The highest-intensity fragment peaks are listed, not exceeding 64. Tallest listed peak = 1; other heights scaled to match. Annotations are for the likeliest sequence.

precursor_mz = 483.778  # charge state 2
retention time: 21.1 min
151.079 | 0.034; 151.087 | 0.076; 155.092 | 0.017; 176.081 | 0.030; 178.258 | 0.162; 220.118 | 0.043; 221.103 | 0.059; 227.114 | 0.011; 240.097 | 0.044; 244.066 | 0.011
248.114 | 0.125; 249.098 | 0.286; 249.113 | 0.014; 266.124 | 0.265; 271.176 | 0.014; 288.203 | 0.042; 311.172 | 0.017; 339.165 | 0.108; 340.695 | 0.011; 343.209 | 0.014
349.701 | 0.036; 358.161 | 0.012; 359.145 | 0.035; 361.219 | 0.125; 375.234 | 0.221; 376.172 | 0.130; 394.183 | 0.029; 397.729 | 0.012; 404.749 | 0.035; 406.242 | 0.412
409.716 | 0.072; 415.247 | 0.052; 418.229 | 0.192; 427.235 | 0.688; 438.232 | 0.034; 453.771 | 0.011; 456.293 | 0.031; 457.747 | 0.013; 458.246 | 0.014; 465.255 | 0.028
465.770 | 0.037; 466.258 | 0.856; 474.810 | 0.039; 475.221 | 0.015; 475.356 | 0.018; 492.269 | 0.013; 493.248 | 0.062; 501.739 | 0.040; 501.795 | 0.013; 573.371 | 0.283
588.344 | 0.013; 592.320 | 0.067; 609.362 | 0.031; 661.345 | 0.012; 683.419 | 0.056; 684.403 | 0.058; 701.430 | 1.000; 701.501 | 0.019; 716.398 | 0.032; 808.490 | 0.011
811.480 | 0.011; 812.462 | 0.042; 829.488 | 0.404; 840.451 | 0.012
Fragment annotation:
y2 +RI	288.203
y3 +S	375.234
y5 +VV	573.371
y6 +Q	701.430
y7 +Q	829.488
y7^2	415.247
b2 +HQ	266.124
b3 +Q	394.183
b4 +V	493.248
b5 +V	592.320
b7^2 +SR	418.229
y2-NH3	271.176
y4-H2O	456.293
y6-H2O	683.419
y6-NH3	684.403
y7-H2O	811.480
y7-NH3	812.462
y7-H2O^2	406.242
b2-H2O	248.114
b2-NH3	249.098
b3-H2O	376.172
b6-H2O	661.345
b7-NH3^2	409.716
a4	465.255
int(VSR)	343.209
Leading candidate: HQQVVSRI - secure, 99%
Mods: none
Chemical formula: C41H71N15O12
Theoretical neutral mass: 965.5407 Da
From protein: Na(+)/H(+) exchange regulatory cofactor NHE-RF1 (NHERF1, O14745)
Location: 72-79
Organism: Homo sapiens
Neutral mass: 965.541 Da

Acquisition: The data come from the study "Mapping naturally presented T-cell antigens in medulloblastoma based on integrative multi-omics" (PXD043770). Sample: Homo sapiens. Recorded for this sample: material: brain tumor tissue; clinical group: medulloblastoma; extract: HLA class I immunoprecipitation (W6/32). Peptides analyzed as is, no protease digest. The fragmentation method was CID, and the measurements were made on Orbitrap Fusion Lumos.